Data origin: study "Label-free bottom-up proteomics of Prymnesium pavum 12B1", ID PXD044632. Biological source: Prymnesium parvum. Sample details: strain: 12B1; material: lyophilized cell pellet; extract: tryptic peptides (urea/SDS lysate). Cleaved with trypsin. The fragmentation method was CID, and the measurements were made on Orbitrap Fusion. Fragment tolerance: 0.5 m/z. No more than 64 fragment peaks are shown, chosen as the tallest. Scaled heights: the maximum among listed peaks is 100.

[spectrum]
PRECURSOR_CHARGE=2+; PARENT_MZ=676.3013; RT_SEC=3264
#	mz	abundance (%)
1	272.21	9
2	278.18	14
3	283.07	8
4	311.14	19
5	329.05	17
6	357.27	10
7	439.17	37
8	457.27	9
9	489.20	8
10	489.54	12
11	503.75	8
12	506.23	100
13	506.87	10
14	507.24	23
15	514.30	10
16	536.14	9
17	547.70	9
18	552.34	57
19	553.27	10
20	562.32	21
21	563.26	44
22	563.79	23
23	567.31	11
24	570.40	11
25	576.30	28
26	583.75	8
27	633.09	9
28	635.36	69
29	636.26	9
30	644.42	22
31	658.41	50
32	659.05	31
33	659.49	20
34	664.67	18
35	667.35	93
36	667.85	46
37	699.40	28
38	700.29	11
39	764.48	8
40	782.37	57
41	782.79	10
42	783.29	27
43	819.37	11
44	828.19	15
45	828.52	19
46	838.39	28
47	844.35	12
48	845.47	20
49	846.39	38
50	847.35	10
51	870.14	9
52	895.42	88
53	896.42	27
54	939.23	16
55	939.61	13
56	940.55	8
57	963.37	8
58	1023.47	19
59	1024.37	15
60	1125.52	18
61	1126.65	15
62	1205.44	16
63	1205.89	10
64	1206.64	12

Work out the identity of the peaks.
[(506.23, "y4+"), (667.35, "precursor-H2O++"), (895.42, "y7+"), (635.36, "y5+"), (552.34, "b6-H2O+"), (782.37, "y6+"), (846.39, "b8+"), (439.17, "b5-H2O+"), (699.40, "b7-H2O+"), (576.30, "y10++"), (896.42, "y7+ isotope"), (1023.47, "y8+"), (311.14, "b4-H2O+"), (329.05, "b4+"), (1205.44, "b11+"), (1024.37, "y8+ isotope"), (278.18, "y2+"), (570.40, "b6+"), (847.35, "b8+ isotope"), (457.27, "b5+"), (636.26, "y5+ isotope"), (489.20, "y4-NH3+")]

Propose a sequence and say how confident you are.
EAGAQLM(ox)EPMMK (confidence 0.99)

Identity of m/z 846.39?
m/z 846.39 is b8+: the first 8 residues (EAGAQLME), charge 1+.